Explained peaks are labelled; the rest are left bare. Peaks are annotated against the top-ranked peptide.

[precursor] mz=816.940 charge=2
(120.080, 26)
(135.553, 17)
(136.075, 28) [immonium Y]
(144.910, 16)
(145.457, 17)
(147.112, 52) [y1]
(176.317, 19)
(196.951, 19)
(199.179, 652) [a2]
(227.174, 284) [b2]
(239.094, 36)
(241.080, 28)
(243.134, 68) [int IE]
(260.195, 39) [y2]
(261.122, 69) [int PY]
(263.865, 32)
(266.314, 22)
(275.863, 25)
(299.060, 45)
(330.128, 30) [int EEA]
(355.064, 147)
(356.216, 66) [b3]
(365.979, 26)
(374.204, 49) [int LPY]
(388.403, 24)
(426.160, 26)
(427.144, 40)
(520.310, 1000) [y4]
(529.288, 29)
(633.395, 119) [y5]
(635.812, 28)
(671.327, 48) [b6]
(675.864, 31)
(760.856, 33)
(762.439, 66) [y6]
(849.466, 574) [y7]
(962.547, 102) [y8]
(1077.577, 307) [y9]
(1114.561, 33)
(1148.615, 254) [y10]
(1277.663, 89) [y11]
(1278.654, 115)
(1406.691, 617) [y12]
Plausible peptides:
#1 LIEEADLSELPYLK - 0.99
PTMs: none; Formula: C75H121N15O25; Calculated monoisotopic mass: 1631.8658 Da; Explained intensity: 84%; Bonds covered: 11 of 13; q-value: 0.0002; Neutral mass: 1631.865 Da; Residues whose order the peaks leave open: P11-Y12

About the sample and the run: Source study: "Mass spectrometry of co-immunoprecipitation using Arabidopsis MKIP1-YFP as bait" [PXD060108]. The sample was taken from Arabidopsis thaliana. The sample: strain: Col-0; extract: anti-YFP co-immunoprecipitate. Protease used: trypsin. The instrument used was Q Exactive. Processing: isotope clusters collapsed and converted to charge 1; other peaks left as measured.